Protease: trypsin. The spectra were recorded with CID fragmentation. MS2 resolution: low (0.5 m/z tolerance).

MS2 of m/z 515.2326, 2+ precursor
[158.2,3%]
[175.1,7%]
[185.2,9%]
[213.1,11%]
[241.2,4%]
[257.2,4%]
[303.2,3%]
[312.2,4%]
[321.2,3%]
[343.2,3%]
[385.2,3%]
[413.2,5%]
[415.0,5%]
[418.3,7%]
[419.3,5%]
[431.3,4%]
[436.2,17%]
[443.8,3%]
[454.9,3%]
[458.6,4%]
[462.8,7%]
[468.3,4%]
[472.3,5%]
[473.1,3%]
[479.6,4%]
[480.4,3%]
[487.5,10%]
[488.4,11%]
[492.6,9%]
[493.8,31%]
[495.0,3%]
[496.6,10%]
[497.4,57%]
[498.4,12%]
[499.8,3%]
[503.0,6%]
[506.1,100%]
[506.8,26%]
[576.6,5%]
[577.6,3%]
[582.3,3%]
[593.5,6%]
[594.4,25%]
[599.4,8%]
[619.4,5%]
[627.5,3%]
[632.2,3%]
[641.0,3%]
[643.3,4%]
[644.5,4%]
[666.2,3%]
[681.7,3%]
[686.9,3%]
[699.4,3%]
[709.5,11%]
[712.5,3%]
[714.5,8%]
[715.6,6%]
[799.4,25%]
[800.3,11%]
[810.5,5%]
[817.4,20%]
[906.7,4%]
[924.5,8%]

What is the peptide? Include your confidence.
LVSMYDTNS [near certain]

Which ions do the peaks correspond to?
y3 at 321.2, y4 at 436.2, y5 at 599.4, y7 at 817.4, b2 at 213.1, b4 at 431.3, b5 at 594.4, b6 at 709.5, b7 at 810.5, b8 at 924.5, y4-H2O at 418.3, y5-NH3 at 582.3, y7-H2O at 799.4, b4-H2O at 413.2, a2 at 185.2, precursor-H2O^2+ at 506.1

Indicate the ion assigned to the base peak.
m/z: 506.1 | Ion: precursor-H2O^2+ | Description: the whole peptide after loss of water

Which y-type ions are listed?
y3, y4, y5 and y7.